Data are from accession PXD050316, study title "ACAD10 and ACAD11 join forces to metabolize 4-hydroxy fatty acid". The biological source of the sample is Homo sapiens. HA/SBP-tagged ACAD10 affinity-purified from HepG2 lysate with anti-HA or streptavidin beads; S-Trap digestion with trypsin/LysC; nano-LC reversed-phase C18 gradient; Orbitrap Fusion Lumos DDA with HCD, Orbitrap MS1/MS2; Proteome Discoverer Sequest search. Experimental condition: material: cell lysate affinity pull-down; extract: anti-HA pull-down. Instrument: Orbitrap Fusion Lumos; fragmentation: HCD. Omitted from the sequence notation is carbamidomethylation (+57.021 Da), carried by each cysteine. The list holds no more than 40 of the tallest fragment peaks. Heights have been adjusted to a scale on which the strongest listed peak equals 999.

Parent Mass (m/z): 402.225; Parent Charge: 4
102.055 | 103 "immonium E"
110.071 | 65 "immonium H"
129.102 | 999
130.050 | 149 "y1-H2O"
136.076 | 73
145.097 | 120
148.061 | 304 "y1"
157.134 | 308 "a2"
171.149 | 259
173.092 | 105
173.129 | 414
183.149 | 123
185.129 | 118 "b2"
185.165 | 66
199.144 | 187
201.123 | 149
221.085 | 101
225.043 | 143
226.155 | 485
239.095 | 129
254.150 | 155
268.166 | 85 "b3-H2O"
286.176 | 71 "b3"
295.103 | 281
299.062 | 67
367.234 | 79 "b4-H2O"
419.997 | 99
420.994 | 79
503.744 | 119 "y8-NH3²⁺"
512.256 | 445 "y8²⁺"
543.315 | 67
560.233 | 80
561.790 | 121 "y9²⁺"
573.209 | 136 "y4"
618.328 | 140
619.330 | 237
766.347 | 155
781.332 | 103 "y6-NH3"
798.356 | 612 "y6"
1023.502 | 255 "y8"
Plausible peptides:
1) IATVVVPKPKHCQE, very strong, 99%
Elemental formula: C71H120N20O20S
Protein: Protein LLP homolog (LLPH, Q9BRT6)
Location: 47-60
Species: Homo sapiens